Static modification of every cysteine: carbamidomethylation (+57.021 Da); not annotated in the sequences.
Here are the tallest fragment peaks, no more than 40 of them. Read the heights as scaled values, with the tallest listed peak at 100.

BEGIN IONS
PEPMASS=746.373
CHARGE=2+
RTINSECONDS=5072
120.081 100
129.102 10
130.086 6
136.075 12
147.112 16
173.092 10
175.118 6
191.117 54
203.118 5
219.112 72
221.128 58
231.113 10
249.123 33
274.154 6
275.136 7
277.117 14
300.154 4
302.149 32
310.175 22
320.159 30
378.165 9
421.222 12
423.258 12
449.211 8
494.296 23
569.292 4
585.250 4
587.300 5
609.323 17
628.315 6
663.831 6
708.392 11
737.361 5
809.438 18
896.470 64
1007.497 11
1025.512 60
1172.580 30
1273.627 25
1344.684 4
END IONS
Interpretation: FATFESTVDALYK, 99%
Formula: C70H102N14O22; Calculated mass: 1490.7293 Da; Backbone bonds with an ion: 11 of 12; Observed mass: 1490.731 Da; Stretches of unproven order: F1-A2
Explained peaks: immonium F at 120.081, b2 at 219.112, y8 at 896.470, y9 at 1025.512, TF-28 internal at 221.128, a2 at 191.117, TF internal at 249.123, b3-18 at 302.149, y10 at 1172.580, b3 at 320.159, y11 at 1273.627, y4 at 494.296, y2 at 310.175, y7 at 809.438, y5 at 609.323, y1 at 147.112, FE internal at 277.117, y3 at 423.258, immonium Y at 136.075, y6 at 708.392, y9-18 at 1007.497, AT internal at 173.092, y1-18 at 129.102, TF-18 internal at 231.113, TFE internal at 378.165, y1-17 at 130.086, y11-18^2+ at 628.315, y12-18^2+ at 663.831, precursor-18^2+ at 737.361, DAL internal at 300.154

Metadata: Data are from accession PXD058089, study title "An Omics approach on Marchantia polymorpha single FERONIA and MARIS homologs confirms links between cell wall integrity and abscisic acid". The origin of the sample is Marchantia polymorpha. The sample: run type: fraction series; material: thallus with rhizoids; pooled conditions: Tak-1, Tak-2, Mpfer-1, Mpmri-1; extract: strong cation exchange fractionation; fraction: SCX fraction 7. The enzyme used for digestion was trypsin. Note that the data were acquired on Q Exactive Plus with HCD fragmentation.